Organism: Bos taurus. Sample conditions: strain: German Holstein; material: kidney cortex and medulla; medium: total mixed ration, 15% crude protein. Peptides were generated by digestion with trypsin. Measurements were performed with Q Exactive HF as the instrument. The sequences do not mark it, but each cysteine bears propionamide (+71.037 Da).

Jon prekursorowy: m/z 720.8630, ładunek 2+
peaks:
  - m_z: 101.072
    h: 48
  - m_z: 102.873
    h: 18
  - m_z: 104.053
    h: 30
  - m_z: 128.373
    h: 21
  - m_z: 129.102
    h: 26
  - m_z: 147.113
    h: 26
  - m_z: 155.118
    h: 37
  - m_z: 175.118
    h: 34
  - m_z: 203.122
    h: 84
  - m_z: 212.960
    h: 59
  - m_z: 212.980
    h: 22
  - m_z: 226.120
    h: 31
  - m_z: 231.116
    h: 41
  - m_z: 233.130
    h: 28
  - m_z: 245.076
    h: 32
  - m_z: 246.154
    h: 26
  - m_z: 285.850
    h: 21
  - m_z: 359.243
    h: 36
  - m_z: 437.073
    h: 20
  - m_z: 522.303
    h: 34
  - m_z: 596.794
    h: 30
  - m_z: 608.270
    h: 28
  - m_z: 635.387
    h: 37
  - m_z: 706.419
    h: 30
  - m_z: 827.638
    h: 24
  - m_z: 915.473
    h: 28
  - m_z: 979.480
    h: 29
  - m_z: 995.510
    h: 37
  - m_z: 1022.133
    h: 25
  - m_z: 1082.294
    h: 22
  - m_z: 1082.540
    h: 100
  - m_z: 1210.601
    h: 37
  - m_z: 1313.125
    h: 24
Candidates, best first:
1) VMQSSSDAIYLAR (confidence 99%)
Calculated mass: 1439.7079 Da
Error: +2.5 ppm
Matched intensity: 54%
Cleavages seen: 9 of 12
Species: Bos taurus
Peptide ends: one end was not made by the enzyme
Order not fixed by the main ion series: V1-M2, S5-D7
Fragment annotation: y1 = 175.118, y2 = 246.154, y3 = 359.243, y4 = 522.303, y5 = 635.387, y6 = 706.419, y9 = 995.510, y10 = 1082.540, y11 = 1210.601, b2 = 231.116, y11-H2O^2+ = 596.794, a2 = 203.122, immonium Q = 101.072, immonium M = 104.053